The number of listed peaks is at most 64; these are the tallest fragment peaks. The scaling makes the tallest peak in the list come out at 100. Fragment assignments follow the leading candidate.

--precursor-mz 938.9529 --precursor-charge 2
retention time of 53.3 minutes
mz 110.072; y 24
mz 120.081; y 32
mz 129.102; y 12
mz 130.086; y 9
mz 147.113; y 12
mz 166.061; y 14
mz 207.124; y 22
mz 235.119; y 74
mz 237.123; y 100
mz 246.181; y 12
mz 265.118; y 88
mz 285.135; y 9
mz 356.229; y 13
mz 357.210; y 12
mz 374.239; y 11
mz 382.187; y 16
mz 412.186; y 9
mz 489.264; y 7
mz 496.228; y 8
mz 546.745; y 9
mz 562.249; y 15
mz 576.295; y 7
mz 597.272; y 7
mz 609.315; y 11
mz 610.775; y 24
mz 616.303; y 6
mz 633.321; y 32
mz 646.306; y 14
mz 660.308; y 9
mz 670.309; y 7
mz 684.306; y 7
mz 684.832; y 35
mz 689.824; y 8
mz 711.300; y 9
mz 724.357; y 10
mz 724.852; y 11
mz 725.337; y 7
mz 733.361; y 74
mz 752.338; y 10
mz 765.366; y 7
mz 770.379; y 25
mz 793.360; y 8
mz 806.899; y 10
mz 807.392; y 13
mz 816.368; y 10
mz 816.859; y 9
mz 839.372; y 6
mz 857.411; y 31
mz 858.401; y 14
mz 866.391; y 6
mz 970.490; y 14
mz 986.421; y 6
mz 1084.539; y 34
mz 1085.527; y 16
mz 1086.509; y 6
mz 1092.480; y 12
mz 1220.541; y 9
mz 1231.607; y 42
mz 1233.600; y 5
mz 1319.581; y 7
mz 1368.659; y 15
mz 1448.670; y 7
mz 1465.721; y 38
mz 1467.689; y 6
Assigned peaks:
ion	m/z
immonium H	110.072
immonium F	120.081
y1-H2O	129.102
y1-NH3	130.086
y1	147.113
internal PH-CO	207.124
internal PH	235.119
a2	237.123
y2	246.181
b2	265.118
internal HF	285.135
y3-H2O	356.229
y3-NH3	357.210
y3	374.239
internal FPH	382.187
b3	412.186
y4	489.264
internal PHFN	496.228
y5	576.295
internal PHFNL	609.315
y11²⁺	616.303
y6	633.321
b5	646.306
y12²⁺	684.832
y13-H2O²⁺	724.357
y13-NH3²⁺	724.852
y13²⁺	733.361
b13²⁺	752.338
y7	770.379
b6	793.360
y14²⁺	806.899
b14²⁺	816.368
y8	857.411
y9	970.490
y10	1084.539
y11	1231.607
y12	1368.659
y13-NH3	1448.670
y13	1465.721
Leading candidate: TYFPHFNLSHGSDQVK
Confidence in the match: 0.99
Calculated mass: 1875.8904 Da
Mass error: +0.5 ppm
Explained intensity: 79%
Bonds covered: 14 of 15
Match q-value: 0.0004
Stretches of unproven order: T1-Y2

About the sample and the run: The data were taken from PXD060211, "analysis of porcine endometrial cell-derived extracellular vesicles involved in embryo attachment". The analysed material came from Sus scrofa domesticus. Sample details: strain: primary endometrial cells; material: extracellular vesicles from cell culture medium; medium: DMEM without fetal bovine serum. The proteins underwent trypsin digestion. The mass spectrometer was Q Exactive.